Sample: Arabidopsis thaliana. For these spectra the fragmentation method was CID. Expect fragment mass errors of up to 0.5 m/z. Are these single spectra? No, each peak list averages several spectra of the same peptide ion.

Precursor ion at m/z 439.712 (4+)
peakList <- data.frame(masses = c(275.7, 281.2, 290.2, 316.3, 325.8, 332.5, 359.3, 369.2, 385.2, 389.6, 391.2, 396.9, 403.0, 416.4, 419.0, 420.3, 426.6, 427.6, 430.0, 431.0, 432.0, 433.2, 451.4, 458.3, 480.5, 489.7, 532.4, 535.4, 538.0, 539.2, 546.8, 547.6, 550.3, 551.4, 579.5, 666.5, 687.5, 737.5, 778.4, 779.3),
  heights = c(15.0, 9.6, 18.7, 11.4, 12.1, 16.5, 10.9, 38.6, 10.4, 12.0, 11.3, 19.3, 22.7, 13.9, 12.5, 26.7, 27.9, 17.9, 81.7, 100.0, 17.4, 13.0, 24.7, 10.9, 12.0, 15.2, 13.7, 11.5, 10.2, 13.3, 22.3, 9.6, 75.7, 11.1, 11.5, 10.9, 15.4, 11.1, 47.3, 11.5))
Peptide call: (itraq8)-DDENVNSQPFMR
Estimated confidence: fairly confident, 90%
Formula: C66[13C]7H114N21[15N]O26S
Theoretical neutral mass: 1754.8201 Da
Explained intensity: 26%
Backbone bonds with an ion: 5 of 11
Residues the ladder does not order: V5-Q8, P9-R12
Annotation:
| m/z | ion |
|---|---|
| 420.3 | b1 |
| 489.7 | y8^2 |
| 535.4 | b2 |
| 546.8 | y9^2 |
| 550.3 | y4 |
| 551.4 | y4 iso1 |
| 778.4 | b4 |
| 779.3 | b4 iso1 |